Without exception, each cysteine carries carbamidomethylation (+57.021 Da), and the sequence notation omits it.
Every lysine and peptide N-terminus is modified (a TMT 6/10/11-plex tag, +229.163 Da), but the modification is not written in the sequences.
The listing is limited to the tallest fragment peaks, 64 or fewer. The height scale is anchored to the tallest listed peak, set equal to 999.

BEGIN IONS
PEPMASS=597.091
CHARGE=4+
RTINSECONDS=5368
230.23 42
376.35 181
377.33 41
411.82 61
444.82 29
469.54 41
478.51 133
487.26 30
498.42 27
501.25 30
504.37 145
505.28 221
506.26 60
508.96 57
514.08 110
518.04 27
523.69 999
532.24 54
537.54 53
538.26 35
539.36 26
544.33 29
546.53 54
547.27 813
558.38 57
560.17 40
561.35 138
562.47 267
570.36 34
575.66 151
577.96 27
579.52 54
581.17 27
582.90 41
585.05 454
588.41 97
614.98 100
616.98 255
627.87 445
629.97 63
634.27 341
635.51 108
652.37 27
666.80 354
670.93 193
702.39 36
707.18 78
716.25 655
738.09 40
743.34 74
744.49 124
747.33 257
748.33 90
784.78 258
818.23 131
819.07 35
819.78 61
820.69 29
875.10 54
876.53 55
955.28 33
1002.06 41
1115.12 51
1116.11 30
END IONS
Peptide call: LCEQDKVVHALEEK
Probability: 0.99
Chemical formula: C96[13C]12H180N23[15N]3O31S; Theoretical neutral mass: 2384.3342 Da; Intensity explained: 70%; Backbone bonds with an ion: 9 of 13; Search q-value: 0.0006; Protein: Pleckstrin homology domain-containing family A member 5 (PLEKHA5, Q9HAU0)
Peaks accounted for: 376.35 y1 | 505.28 y2 | 634.27 y3 | 747.33 y4 | 478.51 y6^2+ | 504.37 y9^3+ | 616.98 b6^2+ | 666.80 b7^2+ | 716.25 b8^2+ | 784.78 b9^2+ | 523.69 b9^3+ | 819.78 b10^2+ | 547.27 b10^3+ | 876.53 b11^2+ | 627.87 b12^3+ | 670.93 b13^3+ | 487.26 y2-H2O | 743.34 b4-NH3 | 585.05 b11^3+ or y11^3+ | 377.33 y1 iso1 | 506.26 y2 iso1 | 748.33 y4 iso1

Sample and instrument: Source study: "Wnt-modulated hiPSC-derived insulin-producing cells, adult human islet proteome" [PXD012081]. This sample is of Homo sapiens origin. Digest: trypsin. Run on Orbitrap Fusion, fragmented with CID. Fragment m/z values are accurate only to about 0.5.